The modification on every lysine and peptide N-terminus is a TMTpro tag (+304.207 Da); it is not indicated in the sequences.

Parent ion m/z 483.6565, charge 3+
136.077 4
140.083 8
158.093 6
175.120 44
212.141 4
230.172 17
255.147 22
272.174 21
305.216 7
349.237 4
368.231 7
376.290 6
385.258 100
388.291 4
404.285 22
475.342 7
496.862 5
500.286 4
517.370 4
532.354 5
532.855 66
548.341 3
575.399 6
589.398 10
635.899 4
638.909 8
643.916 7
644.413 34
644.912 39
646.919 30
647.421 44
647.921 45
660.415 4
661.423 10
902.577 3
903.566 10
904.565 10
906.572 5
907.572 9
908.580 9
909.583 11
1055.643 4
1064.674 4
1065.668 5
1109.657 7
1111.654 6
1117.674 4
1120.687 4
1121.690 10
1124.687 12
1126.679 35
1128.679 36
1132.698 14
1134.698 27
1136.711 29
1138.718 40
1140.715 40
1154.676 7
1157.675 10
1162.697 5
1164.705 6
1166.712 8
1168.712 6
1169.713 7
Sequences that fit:
- VLKDLPR (confidence 99%)
Modifications: only the fixed ones; Mass error: +7.2 ppm; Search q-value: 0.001; Precursor neutral mass: 1447.948 Da; Residues whose order the peaks leave open: none
Labelled peaks:
385.26  y3
532.86  b4++
175.12  y1
255.15  y2-NH3
404.29  b1
272.17  y2
589.40  b5++
661.42  internal-LKD
475.34  b3++
305.22  intact tag
368.23  y3-NH3
376.29  a1
158.09  y1-NH3
517.37  b2
500.29  y4

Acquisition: Sample source (organism): Mus musculus. The sample: run type: fraction series; material: hippocampus; fraction: 20. Digestion of the proteins employed trypsin. These are HCD spectra acquired on Orbitrap Exploris 480.